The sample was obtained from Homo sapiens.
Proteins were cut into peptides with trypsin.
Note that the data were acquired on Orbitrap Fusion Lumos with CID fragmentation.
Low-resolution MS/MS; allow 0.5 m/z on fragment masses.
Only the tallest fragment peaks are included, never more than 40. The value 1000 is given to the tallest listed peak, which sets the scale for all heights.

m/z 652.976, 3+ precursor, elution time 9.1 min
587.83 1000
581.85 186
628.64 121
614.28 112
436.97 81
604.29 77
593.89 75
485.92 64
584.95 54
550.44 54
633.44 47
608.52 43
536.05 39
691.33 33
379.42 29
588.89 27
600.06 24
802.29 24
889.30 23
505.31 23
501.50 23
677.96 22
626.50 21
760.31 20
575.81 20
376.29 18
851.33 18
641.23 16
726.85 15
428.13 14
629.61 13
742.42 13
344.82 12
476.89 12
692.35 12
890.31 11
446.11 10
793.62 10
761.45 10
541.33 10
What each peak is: 379.42 (b3-H3PO4++) | 436.97 (b4-H3PO4++) | 501.50 (b5-H3PO4++) | 505.31 (y2) | 550.44 (b5++) | 584.95 (b6-H3PO4++) | 677.96 (b8-H3PO4++) | 691.33 (y4) | 692.35 (y4 13C) | 760.31 (y5-H3PO4) | 761.45 (y5-H3PO4 13C) | 889.30 (y6-H3PO4) | 890.31 (y6-H3PO4 13C)
Peptide call: [+229.1629]-TK[+229.1629]S[+79.9663]DES[+79.9663]GEEK[+229.1629] 75%; alternatively [+229.1629]-T[+79.9663]K[+229.1629]SDES[+79.9663]GEEK[+229.1629] 25%
Same sequence; the site is what is uncertain.
Protein: La-related protein 1 (LARP1, Q6PKG0) | Precursor neutral mass: 1955.906 Da